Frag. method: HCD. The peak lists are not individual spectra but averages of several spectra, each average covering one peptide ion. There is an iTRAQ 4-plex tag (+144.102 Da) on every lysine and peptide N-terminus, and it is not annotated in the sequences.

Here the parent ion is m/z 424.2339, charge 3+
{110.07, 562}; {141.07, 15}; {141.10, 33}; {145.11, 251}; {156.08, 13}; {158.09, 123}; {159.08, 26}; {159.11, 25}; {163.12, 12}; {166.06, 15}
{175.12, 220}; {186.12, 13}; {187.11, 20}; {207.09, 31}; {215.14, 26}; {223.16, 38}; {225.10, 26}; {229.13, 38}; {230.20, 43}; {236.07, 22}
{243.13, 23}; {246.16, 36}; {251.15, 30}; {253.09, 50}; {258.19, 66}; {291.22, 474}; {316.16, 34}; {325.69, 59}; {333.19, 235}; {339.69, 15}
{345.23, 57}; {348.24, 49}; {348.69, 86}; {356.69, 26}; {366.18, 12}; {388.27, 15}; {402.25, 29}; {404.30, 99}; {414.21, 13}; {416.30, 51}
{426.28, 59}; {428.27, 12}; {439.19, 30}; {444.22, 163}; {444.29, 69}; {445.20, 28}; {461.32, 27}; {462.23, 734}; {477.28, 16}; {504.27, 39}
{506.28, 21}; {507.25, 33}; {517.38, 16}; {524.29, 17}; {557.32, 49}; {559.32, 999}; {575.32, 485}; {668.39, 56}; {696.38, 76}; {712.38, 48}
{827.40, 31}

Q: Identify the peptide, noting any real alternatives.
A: ISVDHIESAR (99%)

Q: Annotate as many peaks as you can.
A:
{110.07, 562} [imm. H]; {141.07, 15} [internal SA-H2O]; {141.10, 33} [unknown]; {145.11, 251} [whole tag]; {156.08, 13} [unknown]; {158.09, 123} [y1-NH3]; {159.08, 26} [internal SA]; {159.11, 25} [internal SV-CO]; {163.12, 12} [unknown]; {166.06, 15} [unknown]
{175.12, 220} [y1]; {186.12, 13} [unknown]; {187.11, 20} [internal SV]; {207.09, 31} [unknown]; {215.14, 26} [internal IE-CO]; {223.16, 38} [internal HI-CO]; {225.10, 26} [internal DH-CO]; {229.13, 38} [y2-NH3]; {230.20, 43} [a1]; {236.07, 22} [unknown]
{243.13, 23} [internal IE]; {246.16, 36} [y2]; {251.15, 30} [internal HI]; {253.09, 50} [internal DH]; {258.19, 66} [b1]; {291.22, 474} [unknown]; {316.16, 34} [y3-NH3]; {325.69, 59} [unknown]; {333.19, 235} [y3]; {339.69, 15} [b5-H2O^2]
{345.23, 57} [b2]; {348.24, 49} [unknown]; {348.69, 86} [b5^2]; {356.69, 26} [y6^2]; {366.18, 12} [internal DHI]; {388.27, 15} [unknown]; {402.25, 29} [unknown]; {404.30, 99} [unknown]; {414.21, 13} [y7^2]; {416.30, 51} [a3]
{426.28, 59} [b3-H2O]; {428.27, 12} [unknown]; {439.19, 30} [internal SVDH]; {444.22, 163} [y4-H2O]; {444.29, 69} [b3]; {445.20, 28} [y4-NH3]; {461.32, 27} [unknown]; {462.23, 734} [y4]; {477.28, 16} [unknown]; {504.27, 39} [b8-H2O^2]
{506.28, 21} [unknown]; {507.25, 33} [y9^2]; {517.38, 16} [unknown]; {524.29, 17} [unknown]; {557.32, 49} [unknown]; {559.32, 999} [b4]; {575.32, 485} [y5]; {668.39, 56} [a5]; {696.38, 76} [b5]; {712.38, 48} [y6]
{827.40, 31} [y7]

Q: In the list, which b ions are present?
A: b1, b2, b3, b4 and b5.